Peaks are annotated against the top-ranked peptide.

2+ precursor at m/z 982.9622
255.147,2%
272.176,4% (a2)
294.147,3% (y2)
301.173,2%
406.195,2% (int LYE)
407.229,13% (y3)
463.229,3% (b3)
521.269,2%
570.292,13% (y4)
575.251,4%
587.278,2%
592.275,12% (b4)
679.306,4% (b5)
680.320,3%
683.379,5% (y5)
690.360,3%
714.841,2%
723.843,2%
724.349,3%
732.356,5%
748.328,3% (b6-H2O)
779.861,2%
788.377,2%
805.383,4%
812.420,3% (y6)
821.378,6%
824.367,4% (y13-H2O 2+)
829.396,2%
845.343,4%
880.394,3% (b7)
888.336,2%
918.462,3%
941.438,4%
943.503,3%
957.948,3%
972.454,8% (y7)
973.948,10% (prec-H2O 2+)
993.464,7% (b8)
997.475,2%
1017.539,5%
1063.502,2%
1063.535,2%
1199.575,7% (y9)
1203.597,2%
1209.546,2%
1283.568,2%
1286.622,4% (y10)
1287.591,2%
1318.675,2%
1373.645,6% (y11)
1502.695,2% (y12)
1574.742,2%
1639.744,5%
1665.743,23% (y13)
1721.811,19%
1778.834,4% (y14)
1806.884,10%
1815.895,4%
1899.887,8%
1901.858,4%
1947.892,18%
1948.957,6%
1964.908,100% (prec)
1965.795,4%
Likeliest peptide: WLYESSNIC[Carbamidomethyl]ELYLM[Oxidation]K
Certainty: near certain, 99%
Formula: C89H133N19O27S2
Calculated monoisotopic mass: 1963.9060 Da
Explained intensity: 60%
Bonds covered: 13 of 14
Order taken from the database: M14-K15

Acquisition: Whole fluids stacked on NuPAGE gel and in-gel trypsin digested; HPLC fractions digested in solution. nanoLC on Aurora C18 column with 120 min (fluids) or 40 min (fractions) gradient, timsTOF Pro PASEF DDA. Peptides were generated by digestion with trypsin. Instrument = timsTOF Pro.